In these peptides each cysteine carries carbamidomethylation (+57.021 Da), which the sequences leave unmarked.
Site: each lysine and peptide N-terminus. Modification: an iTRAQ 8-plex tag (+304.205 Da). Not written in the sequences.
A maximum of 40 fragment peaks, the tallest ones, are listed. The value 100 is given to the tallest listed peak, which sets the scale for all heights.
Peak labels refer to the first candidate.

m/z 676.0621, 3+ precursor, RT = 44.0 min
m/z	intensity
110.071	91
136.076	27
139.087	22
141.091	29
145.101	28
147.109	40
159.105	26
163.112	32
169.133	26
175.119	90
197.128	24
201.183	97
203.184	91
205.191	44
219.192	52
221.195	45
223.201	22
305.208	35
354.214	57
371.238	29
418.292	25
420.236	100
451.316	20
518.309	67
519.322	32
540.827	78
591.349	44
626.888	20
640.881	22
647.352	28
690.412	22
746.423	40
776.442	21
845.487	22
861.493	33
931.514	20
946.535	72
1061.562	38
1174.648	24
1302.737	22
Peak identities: 420.236: b1, 175.119: y1, 540.827: b4^2, 946.535: y8, 518.309: y4, 354.214: y3-NH3, 591.349: b5^2, 746.423: y6, 1061.562: y9, 371.238: y3, 647.352: y5, 169.133: int PV-CO, 1174.648: y10, 197.128: int PV, 640.881: b6^2, 690.412: b7^2, 845.487: y7
Best candidate: DKLDTVVEFPVR
Probability correct: 99%
Lower-ranked matches: none close
Chemical formula: C78[13C]14H152N22[15N]2O26; Calculated monoisotopic mass: 2025.1720 Da; Mass error: -3.7 ppm; Intensity explained: 47%; Precursor neutral mass: 2025.164 Da

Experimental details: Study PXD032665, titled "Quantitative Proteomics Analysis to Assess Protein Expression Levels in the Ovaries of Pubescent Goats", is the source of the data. The biological material was derived from Capra hircus. The sample was digested using trypsin. Instrument | Q Exactive HF.